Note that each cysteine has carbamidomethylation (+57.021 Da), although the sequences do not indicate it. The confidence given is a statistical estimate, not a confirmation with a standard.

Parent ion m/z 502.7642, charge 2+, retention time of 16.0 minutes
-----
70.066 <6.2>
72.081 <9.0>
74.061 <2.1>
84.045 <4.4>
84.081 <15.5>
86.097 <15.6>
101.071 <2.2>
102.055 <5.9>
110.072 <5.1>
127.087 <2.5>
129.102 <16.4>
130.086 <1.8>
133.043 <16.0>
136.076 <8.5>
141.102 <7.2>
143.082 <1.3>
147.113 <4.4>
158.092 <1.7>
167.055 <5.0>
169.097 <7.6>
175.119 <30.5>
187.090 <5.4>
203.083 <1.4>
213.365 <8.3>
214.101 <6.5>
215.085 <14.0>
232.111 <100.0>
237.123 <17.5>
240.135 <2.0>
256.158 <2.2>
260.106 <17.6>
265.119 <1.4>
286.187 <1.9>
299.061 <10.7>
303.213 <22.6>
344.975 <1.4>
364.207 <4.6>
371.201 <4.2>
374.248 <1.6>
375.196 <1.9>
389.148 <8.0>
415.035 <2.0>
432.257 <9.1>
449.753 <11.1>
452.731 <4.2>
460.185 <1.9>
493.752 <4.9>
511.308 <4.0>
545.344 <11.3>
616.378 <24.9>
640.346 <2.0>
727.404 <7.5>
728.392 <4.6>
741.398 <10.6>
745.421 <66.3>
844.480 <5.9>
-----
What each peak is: {"175.119": "y1", "303.213": "y2", "432.257": "y3", "545.344": "y4", "616.378": "y5", "745.421": "y6", "844.480": "y7", "260.106": "b2", "389.148": "b3", "460.185": "b4", "158.092": "y1-NH3", "286.187": "y2-NH3", "727.404": "y6-H2O", "728.392": "y6-NH3", "364.207": "y6-H2O^2", "133.043": "a1", "232.111": "a2", "493.752": "precursor-H2O^2", "72.081": "V immonium", "84.045": "E-H2O immonium", "84.081": "K-NH3 immonium", "86.097": "L/I immonium", "102.055": "E immonium"}
Leading candidate: CVEAIEKR
Certainty: very high
Modifications: only the fixed ones | Formula: C41H73N13O14S | Monoisotopic mass: 1003.5121 Da | Precursor error: +1.8 ppm | Explained intensity: 68% | Cleavages seen: 7 of 7 | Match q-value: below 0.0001 | Organism: Dreissena polymorpha | Precursor neutral mass: 1003.514 Da

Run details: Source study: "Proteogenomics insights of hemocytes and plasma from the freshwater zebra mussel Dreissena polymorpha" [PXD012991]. The sample analysed here came from Dreissena polymorpha. Proteins were subjected to digestion with trypsin. The measurements were made on Q Exactive.